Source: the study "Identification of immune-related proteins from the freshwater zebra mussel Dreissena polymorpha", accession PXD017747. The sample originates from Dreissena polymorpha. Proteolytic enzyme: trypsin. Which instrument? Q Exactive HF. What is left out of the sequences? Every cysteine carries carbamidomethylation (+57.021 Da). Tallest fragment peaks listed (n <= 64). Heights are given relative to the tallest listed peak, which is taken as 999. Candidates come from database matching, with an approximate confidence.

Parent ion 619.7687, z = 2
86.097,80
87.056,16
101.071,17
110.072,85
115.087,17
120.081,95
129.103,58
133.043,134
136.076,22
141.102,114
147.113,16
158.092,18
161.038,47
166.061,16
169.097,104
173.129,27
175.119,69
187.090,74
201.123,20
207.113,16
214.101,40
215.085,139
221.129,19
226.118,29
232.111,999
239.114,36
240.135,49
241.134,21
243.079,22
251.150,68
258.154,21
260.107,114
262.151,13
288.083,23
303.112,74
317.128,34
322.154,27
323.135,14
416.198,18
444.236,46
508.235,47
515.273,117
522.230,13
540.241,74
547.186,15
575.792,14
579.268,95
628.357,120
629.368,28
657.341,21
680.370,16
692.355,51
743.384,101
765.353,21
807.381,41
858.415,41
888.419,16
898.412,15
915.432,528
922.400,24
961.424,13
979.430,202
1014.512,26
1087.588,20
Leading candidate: CVGDDIAWM[+15.9949]R
Reliability: 99%
Modified residues: oxidation on M9
Calculated monoisotopic mass: 1237.5220 Da
Error: +0.7 ppm
Share of listed intensity explained: 66%
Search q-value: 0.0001
Neutral mass: 1237.523 Da
Stretches of unproven order: C1-V2
Explained peaks: {"232.111": "a(2)", "915.432": "y(8)-64", "979.430": "y(8)", "133.043": "a(1)", "628.357": "y(5)-64", "515.273": "y(4)-64", "260.107": "b(2)", "743.384": "y(6)-64", "579.268": "y(4)", "86.097": "imm. L/I", "175.119": "y(1)", "692.355": "y(5)", "508.235": "y(3)", "444.236": "y(3)-64", "807.381": "y(6)", "858.415": "y(7)-64", "317.128": "b(3)", "322.154": "y(2)", "922.400": "y(7)", "288.083": "int. GDD", "258.154": "y(2)-64", "158.092": "y(1)-17", "547.186": "b(5)", "961.424": "y(8)-18"}